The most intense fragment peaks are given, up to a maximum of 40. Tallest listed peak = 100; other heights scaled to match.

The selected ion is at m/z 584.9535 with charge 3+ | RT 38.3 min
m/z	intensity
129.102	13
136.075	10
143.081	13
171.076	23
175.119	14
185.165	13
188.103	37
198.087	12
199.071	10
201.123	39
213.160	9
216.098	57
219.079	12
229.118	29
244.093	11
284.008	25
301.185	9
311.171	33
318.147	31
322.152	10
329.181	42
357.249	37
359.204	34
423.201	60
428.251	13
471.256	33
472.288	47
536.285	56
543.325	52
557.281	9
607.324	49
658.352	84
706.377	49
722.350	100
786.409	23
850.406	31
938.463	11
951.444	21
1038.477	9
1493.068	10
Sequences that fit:
1) NTLVESASTQDALTM(+15.99)R (99%)
Molecular formula: C70H121N21O29S
Theoretical neutral mass: 1751.8360 Da
Explained intensity: 77%
Bond coverage: 12 of 15
Taxon: Homo sapiens
Measured neutral mass: 1751.839 Da
Peak annotations: y1 at 175.12 | internal LV-CO at 185.17 | a2 at 188.10 | b2-H2O at 198.09 | b2-NH3 at 199.07 | internal VE-CO at 201.12 | internal LV at 213.16 | b2 at 216.10 | internal VE at 229.12 | internal QD at 244.09 | a3 at 301.19 | b3-H2O at 311.17 | y2 at 322.15 | b3 at 329.18 | y3-CH4SO at 359.20 | y3 at 423.20 | b4 at 428.25 | y4-CH4SO at 472.29 | y4 at 536.29 | y5-CH4SO at 543.33 | y5 at 607.32 | y6-CH4SO at 658.35 | y6 at 722.35 | y7-CH4SO at 786.41 | y7 at 850.41 | y8 at 951.44 | y9 at 1038.48

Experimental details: Organism(s): Homo sapiens. Spectra were acquired by HCD fragmentation.